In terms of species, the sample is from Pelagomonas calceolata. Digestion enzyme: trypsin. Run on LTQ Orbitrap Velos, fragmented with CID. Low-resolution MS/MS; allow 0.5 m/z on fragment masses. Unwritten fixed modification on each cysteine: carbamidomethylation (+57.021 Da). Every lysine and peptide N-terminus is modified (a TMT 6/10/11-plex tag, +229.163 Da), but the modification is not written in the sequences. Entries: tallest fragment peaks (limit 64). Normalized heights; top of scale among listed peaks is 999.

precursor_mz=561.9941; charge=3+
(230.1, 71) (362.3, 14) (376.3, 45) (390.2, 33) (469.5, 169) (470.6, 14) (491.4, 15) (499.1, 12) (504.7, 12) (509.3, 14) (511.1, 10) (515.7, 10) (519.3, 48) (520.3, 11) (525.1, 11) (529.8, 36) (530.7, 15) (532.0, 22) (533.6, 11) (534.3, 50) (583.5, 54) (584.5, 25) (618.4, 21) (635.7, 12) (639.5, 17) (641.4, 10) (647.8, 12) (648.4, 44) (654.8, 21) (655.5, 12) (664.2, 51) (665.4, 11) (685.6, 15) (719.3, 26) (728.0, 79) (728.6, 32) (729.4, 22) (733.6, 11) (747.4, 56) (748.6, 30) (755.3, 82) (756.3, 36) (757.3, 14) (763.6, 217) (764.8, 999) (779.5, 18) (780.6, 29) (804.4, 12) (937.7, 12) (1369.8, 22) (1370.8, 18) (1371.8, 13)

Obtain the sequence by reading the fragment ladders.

The precursor at m/z 561.9941, charge 3+, has a neutral mass of 1682.960 Da.

b-ion ladder, read starting at the N-terminus, from a single proton (1.007):
b1 390.2: +389.2 = C(+57.02) with the terminal +229.16
b2 519.3: +129.1 = E
b3 618.4: +99.1 = V
b4 747.4: +129.0 = E
b5 804.4: +57.0 = G
(MH+ - H2O) less the final b ion: 861.6 = residues not identified by this step

That gives CEVEG[861.6 Da]; these steps do not settle the rest.

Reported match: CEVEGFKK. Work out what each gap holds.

The gap of 861.6 is FK(+229.16)K(+229.16), calculated 861.584.
Peptide mass: 1682.963 Da (calculated).

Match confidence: high, 99%
Fragment matches: {"376.3": "y1", "390.2": "b1", "469.5": "y4++", "519.3": "b2", "520.3": "b2 M+1", "534.3": "y5++", "583.5": "y6++", "618.4": "b3", "654.8": "b7++", "747.4": "b4", "748.6": "b4 M+1", "804.4": "b5", "937.7": "y4"}